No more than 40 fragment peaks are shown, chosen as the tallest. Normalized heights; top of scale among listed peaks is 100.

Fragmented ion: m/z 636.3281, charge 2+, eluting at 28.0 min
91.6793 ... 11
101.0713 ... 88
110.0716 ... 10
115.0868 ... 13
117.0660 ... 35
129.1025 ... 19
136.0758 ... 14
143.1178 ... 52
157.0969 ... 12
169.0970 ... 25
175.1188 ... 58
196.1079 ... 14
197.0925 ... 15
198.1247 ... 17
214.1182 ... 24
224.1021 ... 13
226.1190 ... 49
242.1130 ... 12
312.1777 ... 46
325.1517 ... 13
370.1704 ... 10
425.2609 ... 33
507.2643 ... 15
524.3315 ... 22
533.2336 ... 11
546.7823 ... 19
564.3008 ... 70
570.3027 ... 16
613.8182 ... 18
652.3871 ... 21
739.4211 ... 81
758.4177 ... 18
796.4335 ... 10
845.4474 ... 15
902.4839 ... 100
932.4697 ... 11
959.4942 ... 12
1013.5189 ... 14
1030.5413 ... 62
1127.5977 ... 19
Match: [Carbamidomethyl]-SPQYSQVIHR
Match confidence: good
Elemental formula: C55H86N18O17; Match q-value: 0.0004; Precursor neutral mass: 1270.642 Da; Order not fixed by the main ion series: none
Identified fragments:
175.1188: y1 +R
312.1777: y2 +H
425.2609: y3 +I
524.3315: y4 +V
652.3871: y5 +Q
739.4211: y6 +S
902.4839: y7 +Y
1030.5413: y8 +Q
1127.5977: y9 +P
564.3008: y9++
242.1130: b2 +[Carbamidomethyl]-SP
370.1704: b3 +Q
533.2336: b4 +Y
1013.5189: y8-NH3
507.2643: y8-NH3++
224.1021: b2-H2O
117.0660: a1
214.1182: a2
198.1247: int. PQ-CO
226.1190: int. PQ
101.0713: Q immonium
110.0716: H immonium
136.0758: Y immonium

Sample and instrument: Recorded for this sample: material: lung. Protein cleavage by trypsin. Note that fragmentation was by HCD.